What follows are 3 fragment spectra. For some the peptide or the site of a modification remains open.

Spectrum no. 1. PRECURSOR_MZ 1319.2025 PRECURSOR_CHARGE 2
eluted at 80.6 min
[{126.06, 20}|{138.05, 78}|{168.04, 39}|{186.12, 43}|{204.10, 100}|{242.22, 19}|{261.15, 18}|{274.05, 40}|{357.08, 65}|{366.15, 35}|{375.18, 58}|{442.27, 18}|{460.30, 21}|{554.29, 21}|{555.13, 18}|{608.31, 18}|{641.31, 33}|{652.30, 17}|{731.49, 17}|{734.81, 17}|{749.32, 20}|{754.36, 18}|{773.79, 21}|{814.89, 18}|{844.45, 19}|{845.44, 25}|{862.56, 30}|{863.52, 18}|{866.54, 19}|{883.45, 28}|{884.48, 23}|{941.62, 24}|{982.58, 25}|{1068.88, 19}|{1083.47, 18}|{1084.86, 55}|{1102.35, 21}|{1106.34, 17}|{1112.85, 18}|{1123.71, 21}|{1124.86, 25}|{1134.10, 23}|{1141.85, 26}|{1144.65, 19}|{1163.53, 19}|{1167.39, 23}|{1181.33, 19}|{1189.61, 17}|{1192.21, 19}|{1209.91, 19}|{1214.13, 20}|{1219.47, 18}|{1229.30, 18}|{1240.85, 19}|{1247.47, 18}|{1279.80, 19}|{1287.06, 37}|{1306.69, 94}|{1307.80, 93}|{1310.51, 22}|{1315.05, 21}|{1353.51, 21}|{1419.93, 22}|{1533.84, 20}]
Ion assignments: 242.22 b2 | 261.15 y2 | 357.08 b3 | 442.27 a4 | 554.29 y5 | 641.31 y6 | 754.36 y7 | 844.45 b7 | 883.45 y8 | 982.58 y9 | 1084.86 y19 2+ | 1189.61 y21-H2O 2+ or b21 2+ | 1306.69 y12 | 1307.80 y12 isotope | 1310.51 precursor-H2O 2+ | 1419.93 y13 | 1533.84 y14
Proposed peptide: LQDIPYNIFNLPNIVELSVGHNK
Reliability: almost certain
Elemental formula: C121H189N31O35; Taxon: Homo sapiens

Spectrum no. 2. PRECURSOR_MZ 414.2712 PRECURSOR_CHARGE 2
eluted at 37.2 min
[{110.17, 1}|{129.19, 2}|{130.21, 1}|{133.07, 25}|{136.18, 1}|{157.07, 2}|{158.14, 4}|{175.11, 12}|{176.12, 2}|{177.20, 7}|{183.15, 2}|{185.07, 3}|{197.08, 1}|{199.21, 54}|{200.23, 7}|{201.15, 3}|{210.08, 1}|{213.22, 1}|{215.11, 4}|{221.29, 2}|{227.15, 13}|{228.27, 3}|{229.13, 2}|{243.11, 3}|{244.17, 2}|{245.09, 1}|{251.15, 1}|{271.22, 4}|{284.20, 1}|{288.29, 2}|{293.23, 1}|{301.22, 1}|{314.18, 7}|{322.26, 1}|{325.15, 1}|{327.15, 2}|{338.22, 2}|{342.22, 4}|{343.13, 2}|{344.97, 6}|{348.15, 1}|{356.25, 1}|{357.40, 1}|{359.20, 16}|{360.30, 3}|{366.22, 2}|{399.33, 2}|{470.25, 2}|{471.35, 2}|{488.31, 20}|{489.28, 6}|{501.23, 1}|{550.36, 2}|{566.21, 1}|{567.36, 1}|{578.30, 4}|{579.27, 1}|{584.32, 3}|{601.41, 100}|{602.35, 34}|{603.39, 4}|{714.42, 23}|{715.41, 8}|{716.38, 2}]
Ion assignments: no assignments
Proposed peptide: no peptide assigned

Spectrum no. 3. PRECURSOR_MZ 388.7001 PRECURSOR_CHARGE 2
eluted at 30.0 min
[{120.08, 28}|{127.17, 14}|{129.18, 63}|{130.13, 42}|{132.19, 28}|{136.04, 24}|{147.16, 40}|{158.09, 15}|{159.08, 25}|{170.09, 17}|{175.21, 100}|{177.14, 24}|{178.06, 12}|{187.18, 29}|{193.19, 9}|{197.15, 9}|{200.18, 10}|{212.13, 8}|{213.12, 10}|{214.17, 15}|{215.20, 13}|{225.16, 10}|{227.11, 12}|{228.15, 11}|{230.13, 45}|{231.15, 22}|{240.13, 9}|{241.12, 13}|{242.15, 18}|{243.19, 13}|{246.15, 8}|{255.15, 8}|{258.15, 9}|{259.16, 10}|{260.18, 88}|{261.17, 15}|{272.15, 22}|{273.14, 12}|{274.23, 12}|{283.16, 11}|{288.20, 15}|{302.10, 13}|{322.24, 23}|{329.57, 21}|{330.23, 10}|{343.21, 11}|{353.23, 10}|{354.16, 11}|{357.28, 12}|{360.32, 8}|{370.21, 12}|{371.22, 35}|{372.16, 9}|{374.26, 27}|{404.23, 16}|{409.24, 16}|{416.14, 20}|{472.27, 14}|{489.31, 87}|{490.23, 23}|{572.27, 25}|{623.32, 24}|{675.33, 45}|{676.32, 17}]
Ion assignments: no assignments
Proposed peptide: no confident match

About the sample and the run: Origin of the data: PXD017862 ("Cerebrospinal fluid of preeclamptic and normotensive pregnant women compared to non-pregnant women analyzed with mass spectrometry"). Sample organism: Homo sapiens. CSF (1 mL) taken before anesthetic administration, centrifuged within one hour, stored at -80 °C; label-free LC-MS/MS on an Orbitrap Fusion Lumos. Experimental condition: material: cerebrospinal fluid; clinical group: preeclampsia. Enzyme used for proteolysis: trypsin. The mass spectrometer used for acquisition was Orbitrap Fusion Lumos. Fragment m/z values are accurate only to about 0.5.